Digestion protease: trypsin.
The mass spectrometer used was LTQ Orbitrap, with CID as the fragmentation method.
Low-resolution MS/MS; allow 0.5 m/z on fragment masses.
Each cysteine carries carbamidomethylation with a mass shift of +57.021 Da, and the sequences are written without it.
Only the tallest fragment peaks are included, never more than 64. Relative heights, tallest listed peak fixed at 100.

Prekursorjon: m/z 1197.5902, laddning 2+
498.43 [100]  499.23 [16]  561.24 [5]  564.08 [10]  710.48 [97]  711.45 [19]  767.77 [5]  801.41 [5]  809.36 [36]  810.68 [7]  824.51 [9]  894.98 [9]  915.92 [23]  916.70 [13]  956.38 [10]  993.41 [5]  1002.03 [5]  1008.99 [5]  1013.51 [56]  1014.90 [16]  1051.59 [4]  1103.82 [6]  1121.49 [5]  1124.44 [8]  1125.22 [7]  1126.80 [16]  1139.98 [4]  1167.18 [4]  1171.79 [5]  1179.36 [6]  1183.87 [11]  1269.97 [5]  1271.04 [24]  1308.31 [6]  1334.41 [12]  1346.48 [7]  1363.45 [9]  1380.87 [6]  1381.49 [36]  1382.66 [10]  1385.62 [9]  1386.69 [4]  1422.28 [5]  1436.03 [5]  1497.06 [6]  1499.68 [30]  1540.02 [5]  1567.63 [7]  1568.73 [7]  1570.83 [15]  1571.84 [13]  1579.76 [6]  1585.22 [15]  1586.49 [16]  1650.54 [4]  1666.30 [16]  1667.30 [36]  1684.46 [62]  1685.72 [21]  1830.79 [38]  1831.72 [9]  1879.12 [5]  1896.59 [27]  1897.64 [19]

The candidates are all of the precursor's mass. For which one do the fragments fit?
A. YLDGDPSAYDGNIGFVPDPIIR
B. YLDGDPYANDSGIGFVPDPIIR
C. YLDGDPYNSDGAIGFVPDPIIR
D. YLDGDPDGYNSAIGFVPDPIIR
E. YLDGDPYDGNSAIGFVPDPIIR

Answer: B

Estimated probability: 0.99
Fragment matches: 498.43 y4; 564.08 b5; 710.48 y6; 711.45 y6+i; 809.36 y7; 824.51 b7; 915.92 y17²⁺; 956.38 y8; 1002.03 y19²⁺; 1013.51 y9; 1124.44 b10; 1126.80 y10; 1183.87 y11; 1363.45 b13-H2O; 1381.49 b13; 1382.66 b13+i; 1385.62 y13; 1386.69 y13+i; 1499.68 y14; 1567.63 b15-H2O; 1568.73 b15-H2O+i; 1570.83 y15; 1571.84 y15+i; 1684.46 b16; 1830.79 y17; 1831.72 y17+i; 1896.59 b18; 1897.64 b18+i